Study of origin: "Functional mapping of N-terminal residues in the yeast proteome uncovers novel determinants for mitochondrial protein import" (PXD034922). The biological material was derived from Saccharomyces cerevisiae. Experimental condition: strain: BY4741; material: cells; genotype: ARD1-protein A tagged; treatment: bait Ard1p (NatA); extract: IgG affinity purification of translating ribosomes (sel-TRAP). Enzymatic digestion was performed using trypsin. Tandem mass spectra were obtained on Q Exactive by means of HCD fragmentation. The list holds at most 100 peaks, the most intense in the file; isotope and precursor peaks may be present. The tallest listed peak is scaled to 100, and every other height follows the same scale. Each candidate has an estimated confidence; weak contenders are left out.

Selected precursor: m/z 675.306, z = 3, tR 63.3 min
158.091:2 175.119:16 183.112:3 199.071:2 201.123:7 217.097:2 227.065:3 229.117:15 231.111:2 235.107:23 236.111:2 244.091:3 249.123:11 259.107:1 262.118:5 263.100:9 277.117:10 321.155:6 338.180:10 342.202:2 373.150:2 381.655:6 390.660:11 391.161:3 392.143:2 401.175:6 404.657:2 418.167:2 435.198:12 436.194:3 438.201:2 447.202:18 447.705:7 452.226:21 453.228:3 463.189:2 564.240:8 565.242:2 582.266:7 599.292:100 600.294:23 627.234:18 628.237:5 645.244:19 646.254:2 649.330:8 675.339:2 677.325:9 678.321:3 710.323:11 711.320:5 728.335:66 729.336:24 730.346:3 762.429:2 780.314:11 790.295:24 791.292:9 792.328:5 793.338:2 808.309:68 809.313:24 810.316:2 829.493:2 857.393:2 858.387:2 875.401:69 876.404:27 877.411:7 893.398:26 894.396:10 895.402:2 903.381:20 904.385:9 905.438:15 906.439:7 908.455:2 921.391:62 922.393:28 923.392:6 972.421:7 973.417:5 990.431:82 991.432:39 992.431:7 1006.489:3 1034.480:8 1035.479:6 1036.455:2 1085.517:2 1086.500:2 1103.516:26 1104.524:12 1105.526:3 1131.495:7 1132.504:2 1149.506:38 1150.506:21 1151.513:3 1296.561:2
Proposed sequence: EDERDYILDFEFNYR (98%)
PTMs: none
Formula: C91H126N22O31
Intensity explained: 90%
Bond coverage: 10 of 14
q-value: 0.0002
Source protein: N-terminal acetyltransferase A complex subunit NAT1 (NAT1, P12945)
Residues: 709-723
Precursor neutral mass: 2022.896 Da
Assignments: {"175.119": "y1", "338.180": "y2", "452.226": "y3", "599.292": "y4", "728.335": "y5", "875.401": "y6", "438.201": "y6^2+", "990.431": "y7", "1103.516": "y8", "645.244": "b5", "808.309": "b6", "404.657": "b6^2+", "921.391": "b7", "1034.480": "b8", "1149.506": "b9", "1296.561": "b10", "158.091": "y1-NH3", "321.155": "y2-NH3", "435.198": "y3-NH3", "582.266": "y4-NH3", "710.323": "y5-H2O", "857.393": "y6-H2O", "858.387": "y6-NH3", "972.421": "y7-H2O", "1085.517": "y8-H2O", "1086.500": "y8-NH3", "227.065": "b2-H2O", "627.234": "b5-H2O", "790.295": "b6-H2O", "903.381": "b7-H2O", "1131.495": "b9-H2O", "780.314": "a6", "893.398": "a7", "201.123": "internal LD-CO", "229.117": "internal LD", "235.107": "internal DF-CO", "249.123": "internal FE-CO", "259.107": "internal FE-H2O", "262.118": "internal FN", "263.100": "internal DF", "277.117": "internal FE", "342.202": "internal ILD", "373.150": "internal EFN-H2O", "391.161": "internal EFN", "392.143": "internal DFE", "401.175": "internal DER", "564.240": "internal ERDY", "236.111": "internal DF-CO M+1", "453.228": "y3 M+1", "565.242": "internal ERDY M+1", "600.294": "y4 M+1", "628.237": "b5-H2O M+1", "729.336": "y5 M+1", "730.346": "y5 M+2", "791.292": "b6-H2O M+1", "809.313": "b6 M+1", "810.316": "b6 M+2", "876.404": "y6 M+1", "877.411": "y6 M+2", "894.396": "a7 M+1", "895.402": "a7 M+2", "904.385": "b7-H2O M+1", "922.393": "b7 M+1", "923.392": "b7 M+2", "973.417": "y7-H2O M+1", "991.432": "y7 M+1", "992.431": "y7 M+2", "1035.479": "b8 M+1", "1104.524": "y8 M+1", "1105.526": "y8 M+2", "1132.504": "b9-H2O M+1", "1150.506": "b9 M+1", "1151.513": "b9 M+2"}